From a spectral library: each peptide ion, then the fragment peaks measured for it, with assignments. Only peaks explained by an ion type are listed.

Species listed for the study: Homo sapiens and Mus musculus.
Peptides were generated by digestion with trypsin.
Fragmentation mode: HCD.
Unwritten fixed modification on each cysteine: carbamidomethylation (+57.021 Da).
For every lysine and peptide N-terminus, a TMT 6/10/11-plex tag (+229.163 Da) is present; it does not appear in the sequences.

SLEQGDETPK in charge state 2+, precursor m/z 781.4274
230.170 = 100 intact tag
289.207 = 7 a1
317.203 = 29 b1
376.277 = 35 y1
402.297 = 6 a2
430.288 = 21 b2
473.330 = 85 y2
531.332 = 7 a3
559.332 = 24 b3
574.377 = 14 y3
685.413 = 10 y4-18
687.396 = 14 b4
703.420 = 18 y4
744.412 = 7 b5
772.424 = 11 prec-18^2
772.922 = 13 prec-17^2
859.443 = 37 b6
875.473 = 16 y6
988.485 = 21 b7
1003.544 = 8 y7
1089.534 = 22 b8
1132.584 = 7 y8
Probability correct: 99%

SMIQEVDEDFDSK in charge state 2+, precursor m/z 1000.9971
230.169 = 87 intact tag
289.206 = 14 a1
317.201 = 44 b1
376.274 = 23 y1
420.247 = 24 a2
430.233 = 7 b2-18
448.241 = 66 b2
463.307 = 100 y2
533.332 = 18 a3
561.326 = 37 b3
578.334 = 16 y3
661.392 = 8 a4
689.383 = 28 b4
725.402 = 27 y4
790.433 = 12 a5
818.424 = 42 b5
840.436 = 9 y5
917.494 = 12 b6
969.474 = 21 y6
991.989 = 11 prec-18^2
1032.523 = 20 b7
1084.492 = 16 y7
1161.564 = 7 b8
1183.562 = 16 y8
1276.587 = 22 b9
1312.596 = 8 y9
1423.629 = 14 y10-17
1538.690 = 14 b11
Probability correct: 99%

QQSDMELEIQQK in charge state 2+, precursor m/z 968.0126
230.170 = 100 intact tag
330.234 = 16 a1
358.229 = 34 b1
376.275 = 27 y1
458.292 = 6 a2
486.288 = 15 b2
504.334 = 19 y2
573.318 = 5 b3
615.368 = 8 y3-17
632.392 = 18 y3
688.344 = 36 b4
745.476 = 10 y4
819.384 = 8 b5
920.429 = 4 a6
948.426 = 21 b6
959.505 = 7 prec-17^2
987.601 = 6 y6
988.601 = 6 y6 iso1
1061.510 = 10 b7
1190.552 = 20 b8
1191.553 = 27 b8 iso1
1247.681 = 4 y8
1303.635 = 5 b9
1560.763 = 4 y11-17
Probability correct: 99%

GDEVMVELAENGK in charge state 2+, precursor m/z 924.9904
230.169 = 100 intact tag
376.276 = 35 y1
402.218 = 40 b2
433.295 = 31 y2
503.261 = 14 a3
531.262 = 62 b3
547.339 = 26 y3
630.327 = 55 b4
676.376 = 18 y4
747.418 = 21 y5
761.369 = 50 b5
915.987 = 10 prec-18^2
961.479 = 12 a7
989.493 = 59 b7
1088.601 = 20 y8
1102.562 = 24 b8
1173.594 = 20 b9
1219.651 = 23 y9
Probability correct: 99%